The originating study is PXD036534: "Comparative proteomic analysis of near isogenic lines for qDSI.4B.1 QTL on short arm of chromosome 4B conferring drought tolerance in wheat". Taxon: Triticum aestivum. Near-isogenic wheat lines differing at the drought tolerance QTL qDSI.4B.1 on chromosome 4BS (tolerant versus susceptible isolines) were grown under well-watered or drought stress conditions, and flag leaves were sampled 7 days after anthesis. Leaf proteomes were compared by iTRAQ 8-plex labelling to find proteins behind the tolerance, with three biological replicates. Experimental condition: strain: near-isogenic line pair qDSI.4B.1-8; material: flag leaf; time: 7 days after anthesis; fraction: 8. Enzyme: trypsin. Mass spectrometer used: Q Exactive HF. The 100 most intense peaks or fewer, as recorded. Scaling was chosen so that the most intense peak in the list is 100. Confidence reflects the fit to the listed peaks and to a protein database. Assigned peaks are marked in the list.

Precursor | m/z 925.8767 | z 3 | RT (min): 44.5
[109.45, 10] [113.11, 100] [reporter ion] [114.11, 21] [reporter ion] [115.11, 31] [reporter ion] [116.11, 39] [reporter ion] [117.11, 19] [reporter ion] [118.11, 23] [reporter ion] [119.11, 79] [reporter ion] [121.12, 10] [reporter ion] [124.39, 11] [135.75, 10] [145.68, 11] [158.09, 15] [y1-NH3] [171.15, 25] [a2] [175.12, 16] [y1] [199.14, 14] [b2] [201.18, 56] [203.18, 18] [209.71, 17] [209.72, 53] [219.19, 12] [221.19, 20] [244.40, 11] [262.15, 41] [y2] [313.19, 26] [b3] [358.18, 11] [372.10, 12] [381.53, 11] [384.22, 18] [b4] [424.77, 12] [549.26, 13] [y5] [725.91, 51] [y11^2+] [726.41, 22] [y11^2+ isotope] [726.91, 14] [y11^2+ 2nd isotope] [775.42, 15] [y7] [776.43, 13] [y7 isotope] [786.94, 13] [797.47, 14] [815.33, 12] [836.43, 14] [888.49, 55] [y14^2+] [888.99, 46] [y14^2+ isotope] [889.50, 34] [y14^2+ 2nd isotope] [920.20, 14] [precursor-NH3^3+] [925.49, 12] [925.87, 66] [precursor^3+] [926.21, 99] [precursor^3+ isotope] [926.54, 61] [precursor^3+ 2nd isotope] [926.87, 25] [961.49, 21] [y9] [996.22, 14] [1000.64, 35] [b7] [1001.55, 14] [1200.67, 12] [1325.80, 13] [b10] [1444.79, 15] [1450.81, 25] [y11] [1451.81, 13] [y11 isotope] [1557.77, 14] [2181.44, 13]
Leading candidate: VVNALAK[iTRAQ8plex]PIDGK[iTRAQ8plex]GEIIASESR 0.99
Formula: C108[13C]14H211N33[15N]2O37
Theoretical neutral mass: 2774.6116 Da
Precursor mass error: -1.2 ppm
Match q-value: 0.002